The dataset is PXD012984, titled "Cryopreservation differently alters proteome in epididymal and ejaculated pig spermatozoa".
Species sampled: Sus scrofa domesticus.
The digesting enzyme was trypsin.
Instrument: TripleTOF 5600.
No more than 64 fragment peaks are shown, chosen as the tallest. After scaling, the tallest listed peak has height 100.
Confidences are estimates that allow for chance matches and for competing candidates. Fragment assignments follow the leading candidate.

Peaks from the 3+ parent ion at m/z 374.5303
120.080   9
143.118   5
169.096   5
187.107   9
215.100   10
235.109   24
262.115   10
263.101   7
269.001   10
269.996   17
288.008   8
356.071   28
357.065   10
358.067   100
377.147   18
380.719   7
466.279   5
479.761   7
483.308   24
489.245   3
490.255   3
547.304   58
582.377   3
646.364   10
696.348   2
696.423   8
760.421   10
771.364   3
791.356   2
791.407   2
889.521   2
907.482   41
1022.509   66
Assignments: 547.304 -> y4+, 646.364 -> y5+, 760.421 -> y6+, 907.482 -> y7+, 1022.509 -> y8+, 215.100 -> b2+, 582.377 -> y5-CH4SO+, 187.107 -> a2+, 235.109 -> int. DF-CO, 263.101 -> int. DF, 377.147 -> int. DFN, 120.080 -> F immonium
Putative peptide: VDFNVPM[Oxidation]KR, almost certain, 99%
Chemical formula: C49H80N14O14S | Monoisotopic mass: 1120.5699 Da | Mass error: -0.8 ppm | Bond coverage: 5 of 8 | Protein match: Phosphoglycerate kinase 2 (PGK2, Q6RI85) | Organism: Sus scrofa